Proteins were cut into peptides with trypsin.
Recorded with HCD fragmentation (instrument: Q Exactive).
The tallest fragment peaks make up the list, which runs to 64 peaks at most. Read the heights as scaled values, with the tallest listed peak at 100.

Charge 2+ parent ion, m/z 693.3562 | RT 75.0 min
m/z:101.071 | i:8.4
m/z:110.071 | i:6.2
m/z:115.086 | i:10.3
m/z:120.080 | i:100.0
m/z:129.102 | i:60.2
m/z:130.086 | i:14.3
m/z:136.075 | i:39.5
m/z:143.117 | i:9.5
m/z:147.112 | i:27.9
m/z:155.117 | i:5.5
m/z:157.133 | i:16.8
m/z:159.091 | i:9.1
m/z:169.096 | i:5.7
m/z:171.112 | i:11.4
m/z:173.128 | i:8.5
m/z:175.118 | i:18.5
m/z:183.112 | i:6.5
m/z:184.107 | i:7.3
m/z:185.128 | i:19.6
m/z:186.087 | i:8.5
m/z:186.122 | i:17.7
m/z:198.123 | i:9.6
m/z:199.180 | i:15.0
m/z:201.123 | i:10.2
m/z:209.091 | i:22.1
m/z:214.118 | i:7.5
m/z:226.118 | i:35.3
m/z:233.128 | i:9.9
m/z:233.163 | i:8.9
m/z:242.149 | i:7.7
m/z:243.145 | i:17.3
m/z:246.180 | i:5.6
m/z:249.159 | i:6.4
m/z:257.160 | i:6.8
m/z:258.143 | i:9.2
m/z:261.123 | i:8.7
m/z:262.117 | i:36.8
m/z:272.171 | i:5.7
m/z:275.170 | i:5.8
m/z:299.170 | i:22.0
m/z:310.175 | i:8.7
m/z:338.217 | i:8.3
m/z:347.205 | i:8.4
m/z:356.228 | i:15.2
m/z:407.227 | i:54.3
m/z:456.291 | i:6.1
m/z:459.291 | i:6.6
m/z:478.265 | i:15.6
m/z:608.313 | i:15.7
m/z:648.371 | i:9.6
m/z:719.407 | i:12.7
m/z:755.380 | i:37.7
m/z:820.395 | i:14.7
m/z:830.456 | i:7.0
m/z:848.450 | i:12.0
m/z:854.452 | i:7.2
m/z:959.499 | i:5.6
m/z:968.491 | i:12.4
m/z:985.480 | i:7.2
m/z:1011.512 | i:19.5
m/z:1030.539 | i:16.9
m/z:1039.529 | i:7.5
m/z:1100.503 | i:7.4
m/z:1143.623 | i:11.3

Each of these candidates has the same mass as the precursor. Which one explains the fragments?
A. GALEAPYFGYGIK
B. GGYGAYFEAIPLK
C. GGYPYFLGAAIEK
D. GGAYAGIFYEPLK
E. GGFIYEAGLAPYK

The answer is E. The matched b and y ions number 2 for A, 1 for B, 1 for C, 2 for D and 9 for E.

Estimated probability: 0.99
Ion assignments: F immonium 120.080, y1-H2O 129.102, y1-NH3 130.086, Y immonium 136.075, y1 147.112, int(AGL) 242.149, b3 262.117, y2 310.175, y3 407.227, y4 478.265, y6 648.371, y7 719.407, y8 848.450, y9 1011.512